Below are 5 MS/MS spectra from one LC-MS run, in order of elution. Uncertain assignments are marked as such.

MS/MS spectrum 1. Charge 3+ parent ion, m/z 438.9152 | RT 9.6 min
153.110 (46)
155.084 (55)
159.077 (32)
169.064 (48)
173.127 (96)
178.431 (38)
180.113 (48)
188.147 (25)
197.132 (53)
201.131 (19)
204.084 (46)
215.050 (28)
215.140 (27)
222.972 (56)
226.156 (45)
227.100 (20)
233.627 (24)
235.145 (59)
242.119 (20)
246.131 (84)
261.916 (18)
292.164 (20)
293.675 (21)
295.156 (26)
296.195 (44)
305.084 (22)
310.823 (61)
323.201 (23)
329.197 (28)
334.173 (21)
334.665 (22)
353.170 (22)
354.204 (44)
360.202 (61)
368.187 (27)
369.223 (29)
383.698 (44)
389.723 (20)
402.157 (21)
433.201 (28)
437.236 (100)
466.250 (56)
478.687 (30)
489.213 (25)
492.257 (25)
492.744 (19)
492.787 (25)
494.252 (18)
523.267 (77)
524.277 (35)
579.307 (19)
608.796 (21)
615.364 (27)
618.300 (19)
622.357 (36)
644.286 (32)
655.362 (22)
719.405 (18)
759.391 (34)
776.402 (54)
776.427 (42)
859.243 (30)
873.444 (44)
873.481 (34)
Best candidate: ITVQPGPVGPHGR - 99%
Elemental formula: C58H95N19O16 | Precursor neutral mass: 1313.724 Da
Fragment matches: y4 at 466.250 | y4^2 at 233.627 | y5 at 523.267 | y7 at 719.405 | y7^2 at 360.202 | y8 at 776.427 | y9 at 873.481 | y9^2 at 437.236 | b2 at 215.140 | y8-17 at 759.391 | b2-18 at 197.132 | b3-18 at 296.195 | b6-17 at 579.307

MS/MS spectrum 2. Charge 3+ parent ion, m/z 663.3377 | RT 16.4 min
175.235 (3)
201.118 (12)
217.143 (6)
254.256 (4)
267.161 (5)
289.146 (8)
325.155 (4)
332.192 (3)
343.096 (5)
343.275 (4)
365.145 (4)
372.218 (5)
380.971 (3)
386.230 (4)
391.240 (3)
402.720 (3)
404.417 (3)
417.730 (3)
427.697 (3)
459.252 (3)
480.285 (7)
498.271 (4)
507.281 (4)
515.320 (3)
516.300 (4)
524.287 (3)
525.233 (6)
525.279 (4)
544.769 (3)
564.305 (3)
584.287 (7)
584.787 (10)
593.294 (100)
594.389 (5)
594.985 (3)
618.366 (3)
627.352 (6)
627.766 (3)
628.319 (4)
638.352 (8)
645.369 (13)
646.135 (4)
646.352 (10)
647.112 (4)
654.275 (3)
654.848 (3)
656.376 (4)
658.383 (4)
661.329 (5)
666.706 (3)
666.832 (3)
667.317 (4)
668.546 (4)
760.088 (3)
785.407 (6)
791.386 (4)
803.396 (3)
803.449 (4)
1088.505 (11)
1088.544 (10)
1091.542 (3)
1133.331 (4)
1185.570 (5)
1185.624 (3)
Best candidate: SAPSVTLFPPSNEELSANK - 60%
Precursor neutral mass: 1986.991 Da
Fragment matches: y3 at 332.192 | y10 at 1088.505 | y10^2 at 544.769 | y11 at 1185.570 | y11^2 at 593.294 | y12^2 at 666.832 | y11-18^2 at 584.287 | y11-17^2 at 584.787 | b4-18 at 325.155 | b7-18 at 638.352 | b8-18 at 785.407 | int. PPSNE at 525.233 | int. PPSNEE at 654.275

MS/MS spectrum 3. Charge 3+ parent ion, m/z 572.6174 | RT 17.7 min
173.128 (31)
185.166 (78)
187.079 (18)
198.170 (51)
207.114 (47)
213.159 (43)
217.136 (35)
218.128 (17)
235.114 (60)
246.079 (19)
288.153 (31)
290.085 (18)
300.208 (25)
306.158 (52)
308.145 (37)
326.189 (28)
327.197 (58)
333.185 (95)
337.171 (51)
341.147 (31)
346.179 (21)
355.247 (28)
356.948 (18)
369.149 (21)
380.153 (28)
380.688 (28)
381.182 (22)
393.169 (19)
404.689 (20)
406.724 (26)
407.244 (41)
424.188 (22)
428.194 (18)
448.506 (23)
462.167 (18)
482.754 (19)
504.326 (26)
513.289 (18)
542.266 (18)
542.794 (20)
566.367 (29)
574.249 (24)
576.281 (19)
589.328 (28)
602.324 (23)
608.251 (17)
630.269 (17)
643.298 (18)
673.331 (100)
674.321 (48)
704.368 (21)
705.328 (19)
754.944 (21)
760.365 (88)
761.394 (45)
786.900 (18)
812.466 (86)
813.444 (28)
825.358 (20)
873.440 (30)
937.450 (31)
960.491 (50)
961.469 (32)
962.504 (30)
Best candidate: YAASSYLSLSPNEWK - 90%
Elemental formula: C79H114N18O25 | Precursor neutral mass: 1714.830 Da
Fragment matches: y4 at 576.281 | y5 at 673.331 | y5^2 at 337.171 | y6 at 760.365 | y6^2 at 380.688 | y7 at 873.440 | y8 at 960.491 | a2 at 207.114

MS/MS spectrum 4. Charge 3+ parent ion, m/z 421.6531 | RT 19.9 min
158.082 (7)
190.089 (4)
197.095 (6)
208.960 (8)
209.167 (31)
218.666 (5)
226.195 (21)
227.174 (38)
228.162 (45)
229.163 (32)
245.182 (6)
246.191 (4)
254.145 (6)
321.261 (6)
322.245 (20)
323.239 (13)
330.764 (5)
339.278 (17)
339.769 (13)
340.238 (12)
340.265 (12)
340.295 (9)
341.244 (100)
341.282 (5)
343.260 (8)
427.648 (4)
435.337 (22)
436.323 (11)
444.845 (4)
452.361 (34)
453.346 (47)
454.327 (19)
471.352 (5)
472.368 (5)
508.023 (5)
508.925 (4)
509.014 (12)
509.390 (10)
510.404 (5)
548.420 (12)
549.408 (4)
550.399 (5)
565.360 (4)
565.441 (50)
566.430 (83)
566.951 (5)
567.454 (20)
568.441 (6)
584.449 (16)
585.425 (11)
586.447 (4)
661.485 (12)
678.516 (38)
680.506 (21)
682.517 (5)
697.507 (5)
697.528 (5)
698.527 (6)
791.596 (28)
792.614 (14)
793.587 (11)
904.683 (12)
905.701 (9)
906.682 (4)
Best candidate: no peptide assigned
Precursor neutral mass: 1261.937 Da

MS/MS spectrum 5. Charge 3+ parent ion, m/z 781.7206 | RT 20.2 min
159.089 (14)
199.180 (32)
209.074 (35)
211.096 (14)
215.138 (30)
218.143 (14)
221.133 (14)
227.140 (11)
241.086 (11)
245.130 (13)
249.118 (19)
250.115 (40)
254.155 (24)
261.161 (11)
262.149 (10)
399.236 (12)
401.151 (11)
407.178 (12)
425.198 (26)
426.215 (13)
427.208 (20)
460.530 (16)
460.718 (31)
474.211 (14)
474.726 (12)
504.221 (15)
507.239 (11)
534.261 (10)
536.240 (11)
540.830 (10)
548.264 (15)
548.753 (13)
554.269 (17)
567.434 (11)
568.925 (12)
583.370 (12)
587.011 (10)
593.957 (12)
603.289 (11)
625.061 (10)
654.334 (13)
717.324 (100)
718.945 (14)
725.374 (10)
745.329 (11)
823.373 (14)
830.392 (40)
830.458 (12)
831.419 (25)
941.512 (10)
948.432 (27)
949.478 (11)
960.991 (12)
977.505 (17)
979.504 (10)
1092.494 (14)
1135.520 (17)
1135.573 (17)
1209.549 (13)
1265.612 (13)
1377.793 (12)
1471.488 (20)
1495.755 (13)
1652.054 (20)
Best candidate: NYQEAKDVFLGTFLYEYSR - 90%
Elemental formula: C109H155N25O33 | Precursor neutral mass: 2342.140 Da
Fragment matches: y2 at 262.149 | y5 at 717.324 | y6 at 830.392 | y9 at 1135.520 | b7^2 at 425.198 | b8 at 948.432 | b8^2 at 474.726 | b9^2 at 548.264 | b11 at 1265.612 | y4-18 at 536.240 | y16-17^2 at 960.991 | a2 at 250.115

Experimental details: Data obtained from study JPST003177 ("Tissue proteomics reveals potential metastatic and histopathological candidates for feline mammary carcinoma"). Experimental condition: organism: Felis catus; health: feline mammary carcinoma. Digestion enzyme: trypsin.